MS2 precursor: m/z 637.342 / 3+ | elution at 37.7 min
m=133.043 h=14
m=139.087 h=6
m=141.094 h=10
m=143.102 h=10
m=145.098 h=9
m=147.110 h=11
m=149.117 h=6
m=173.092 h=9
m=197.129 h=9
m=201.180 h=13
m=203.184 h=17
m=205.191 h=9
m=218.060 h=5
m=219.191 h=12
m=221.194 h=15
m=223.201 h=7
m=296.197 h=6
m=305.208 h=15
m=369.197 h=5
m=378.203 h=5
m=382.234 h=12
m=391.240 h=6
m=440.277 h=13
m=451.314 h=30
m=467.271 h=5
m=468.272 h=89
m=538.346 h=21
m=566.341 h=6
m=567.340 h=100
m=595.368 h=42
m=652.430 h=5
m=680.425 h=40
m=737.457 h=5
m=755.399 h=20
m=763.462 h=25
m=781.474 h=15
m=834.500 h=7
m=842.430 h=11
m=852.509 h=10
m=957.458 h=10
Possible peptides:
1. [iTRAQ8plex]-YVITATN[Deamidated]SC[Carbamidomethyl]GSK[iTRAQ8plex] 0.95
PTMs: an iTRAQ 8-plex tag on the N-terminus, deamidation on N7, carbamidomethylation on C9 and an iTRAQ 8-plex tag on K12
Formula: C68[13C]14H136N20[15N]2O27S
Matched intensity: 72%
Bond coverage: 11 of 11
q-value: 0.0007
Fragment matches: b(2) 567.340; b(1) 468.272; y(3) 595.368; b(3) 680.425; y(1) 451.314; b(4)-H2O 763.462; y(2) 538.346; y(4) 755.399; b(4) 781.474; imm(C(cam)) 133.043; a(1) 440.277; y(5) 842.430; y(6) 957.458; b(5) 852.509; internal-TA 173.092; b(5)-H2O 834.500; a(3) 652.430; y(4)++ 378.203; y(4)-H2O++ 369.197; internal-C[Carbamidomethyl]G 218.060

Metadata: The sample was prepared from Sus scrofa domesticus. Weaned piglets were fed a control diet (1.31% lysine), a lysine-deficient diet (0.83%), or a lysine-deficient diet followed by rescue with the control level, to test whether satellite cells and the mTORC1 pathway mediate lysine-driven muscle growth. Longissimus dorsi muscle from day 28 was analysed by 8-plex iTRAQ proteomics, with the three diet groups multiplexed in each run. Sample conditions: run type: fraction series; strain: Duroc x Landrace x Large White crossbred; material: longissimus dorsi skeletal muscle; multiplexed diets: control (1.31% lysine), lysine deficiency (0.83% lysine), lysine rescue, pooled reference; fraction: 12. The proteins underwent trypsin digestion. Acquisition details: instrument Orbitrap Fusion, fragmentation HCD.